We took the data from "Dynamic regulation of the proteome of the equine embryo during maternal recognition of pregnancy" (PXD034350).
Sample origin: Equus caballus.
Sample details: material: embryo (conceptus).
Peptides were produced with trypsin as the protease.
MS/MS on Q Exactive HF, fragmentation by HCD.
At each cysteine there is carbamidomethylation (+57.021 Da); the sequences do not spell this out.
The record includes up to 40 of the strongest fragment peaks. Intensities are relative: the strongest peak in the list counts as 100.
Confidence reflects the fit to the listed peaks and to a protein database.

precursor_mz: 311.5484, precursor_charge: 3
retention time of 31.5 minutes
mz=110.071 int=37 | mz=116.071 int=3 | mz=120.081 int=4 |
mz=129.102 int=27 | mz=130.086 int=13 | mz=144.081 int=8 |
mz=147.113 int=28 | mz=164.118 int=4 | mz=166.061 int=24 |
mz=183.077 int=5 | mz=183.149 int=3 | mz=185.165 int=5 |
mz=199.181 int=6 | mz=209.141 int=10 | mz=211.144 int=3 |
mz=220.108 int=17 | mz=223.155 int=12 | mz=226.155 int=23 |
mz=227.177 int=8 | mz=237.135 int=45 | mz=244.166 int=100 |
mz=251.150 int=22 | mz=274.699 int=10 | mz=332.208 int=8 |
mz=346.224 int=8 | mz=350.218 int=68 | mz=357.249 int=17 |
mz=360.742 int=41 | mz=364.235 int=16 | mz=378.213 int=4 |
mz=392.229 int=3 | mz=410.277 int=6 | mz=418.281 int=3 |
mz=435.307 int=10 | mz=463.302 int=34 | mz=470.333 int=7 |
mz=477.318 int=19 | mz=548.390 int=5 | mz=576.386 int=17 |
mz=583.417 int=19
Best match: LVHLILPK
ID confidence: very strong, 99%
PTMs: none
Formula: C46H81N11O9
Theoretical neutral mass: 931.6219 Da
Mass error: +1.6 ppm
Explained intensity: 87%
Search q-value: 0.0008
Neutral mass: 931.623 Da
What each peak is:
* 110.071 = H immonium
* 129.102 = y1-H2O
* 130.086 = y1-NH3
* 147.113 = y1
* 183.149 = LP-CO internal
* 185.165 = a2
* 199.181 = LI-CO internal
* 209.141 = VH-CO internal
* 211.144 = LP internal
* 223.155 = HL-CO internal
* 226.155 = y2-H2O
* 227.177 = LI internal
* 237.135 = VH internal
* 244.166 = y2
* 251.150 = HL internal
* 332.208 = b3-H2O
* 350.218 = b3
* 357.249 = y3
* 360.742 = y6^2+
* 364.235 = HLI internal
* 410.277 = y7^2+
* 435.307 = a4
* 463.302 = b4
* 470.333 = y4
* 477.318 = HLIL internal
* 548.390 = a5
* 576.386 = b5
* 583.417 = y5